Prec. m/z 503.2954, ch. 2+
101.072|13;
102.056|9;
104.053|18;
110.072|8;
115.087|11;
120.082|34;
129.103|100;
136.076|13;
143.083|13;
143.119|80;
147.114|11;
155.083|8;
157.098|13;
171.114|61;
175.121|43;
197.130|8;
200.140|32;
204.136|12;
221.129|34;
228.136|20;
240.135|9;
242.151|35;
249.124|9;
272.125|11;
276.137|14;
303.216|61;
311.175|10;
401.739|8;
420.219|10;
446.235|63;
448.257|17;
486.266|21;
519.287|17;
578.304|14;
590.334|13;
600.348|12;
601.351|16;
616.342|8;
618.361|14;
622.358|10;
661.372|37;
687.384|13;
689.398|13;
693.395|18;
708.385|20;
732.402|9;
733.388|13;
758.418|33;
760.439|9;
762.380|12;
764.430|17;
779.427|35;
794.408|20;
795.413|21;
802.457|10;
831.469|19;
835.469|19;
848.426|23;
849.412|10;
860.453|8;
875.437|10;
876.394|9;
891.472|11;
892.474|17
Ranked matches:
1. AVAAAGYKVVG	99%
Modified residues: none | Molecular formula: C46H76N12O13 | Calculated monoisotopic mass: 1004.5655 Da | Explained intensity: 24% | Backbone bonds with an ion: 6 of 10 | Observed mass: 1004.576 Da | Stretches of unproven order: A1-V2, G6-K8, V10-G11
Peak labels: 622.358 [y6+] | 693.395 [y7+] | 764.430 [y8+] | 835.469 [y9+] | 171.114 [b2+] | 242.151 [b3+] | 732.402 [b8+] | 831.469 [b9+] | 157.098 [y2-H2O+] | 143.119 [a2+] | 448.257 [int(GYKV)] | 136.076 [imm Y]

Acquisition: Species sampled: Acididesulfobacillus acetoxydans. Recorded for this sample: strain: DSM 29876; material: cells; medium: anoxic basal medium with glycerol and yeast extract; time: mid-exponential phase; treatment: sulfate as electron acceptor (20 mM sulfate). Digestion protease: trypsin. Precursors were fragmented using HCD; instrument: Orbitrap Exploris 480.